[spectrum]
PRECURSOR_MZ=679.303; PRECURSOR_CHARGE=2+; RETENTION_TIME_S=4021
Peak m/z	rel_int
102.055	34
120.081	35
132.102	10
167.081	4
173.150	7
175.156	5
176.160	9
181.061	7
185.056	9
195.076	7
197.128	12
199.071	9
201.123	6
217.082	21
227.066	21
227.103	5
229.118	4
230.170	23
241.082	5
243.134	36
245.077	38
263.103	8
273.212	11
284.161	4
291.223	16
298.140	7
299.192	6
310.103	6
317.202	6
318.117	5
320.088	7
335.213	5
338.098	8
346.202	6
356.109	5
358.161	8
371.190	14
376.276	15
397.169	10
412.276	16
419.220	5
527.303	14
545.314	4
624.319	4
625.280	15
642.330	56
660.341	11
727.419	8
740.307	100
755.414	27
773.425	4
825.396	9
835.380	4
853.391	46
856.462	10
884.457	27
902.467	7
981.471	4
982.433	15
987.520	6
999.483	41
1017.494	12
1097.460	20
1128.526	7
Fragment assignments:
| m/z | ion |
|---|---|
| 132.10 | y1 +L |
| 397.17 | b1 +[+229.1629]-S[+79.9663] |
| 625.28 | b3 +ID |
| 740.31 | b4 +D |
| 853.39 | b5 +L |
| 982.43 | b6 +E |
| 1097.46 | b7 +D |
| 243.13 | y2-18 |
| 358.16 | y3-18 |
| 412.28 | b2-98 |
| 527.30 | b3-98 |
| 642.33 | b4-98 |
| 755.41 | b5-98 |
| 835.38 | b5-18 |
| 884.46 | b6-98 |
| 999.48 | b7-98 |
| 1128.53 | b8-98 |
| 825.40 | a5 |
| 201.12 | internal-ID-28 |
| 217.08 | internal-ED-28 |
| 227.07 | internal-ED-18 |
| 229.12 | internal-ID |
| 245.08 | internal-ED |
| 102.06 | imm(E) |
| 230.17 | whole tag |
Candidate peptides:
#1 [+229.1629]-S[+79.9663]IDDLEDEL (prob. 99%)
Mods: a TMT 6/10/11-plex tag on the N-terminus and phosphorylation on S1; Elemental formula: C51[13C]4H90N10[15N]O26P; Monoisotopic mass: 1356.5901 Da; Bond coverage: 7 of 8; Protein's organism: Mus musculus; Measured neutral mass: 1356.591 Da; Order not shown by the fragments: I2-D3

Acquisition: Taxonomy: Mus musculus. Conditions of this sample: strain: C57BL/6J; material: quadriceps muscle; extract: TiO2 phosphopeptide enrichment (acetyl-lysine flow-through); sex: male; mixed groups: young, aged, aged + Corylin, pooled reference. The sample was digested using trypsin. MS/MS acquired on Orbitrap Fusion Lumos.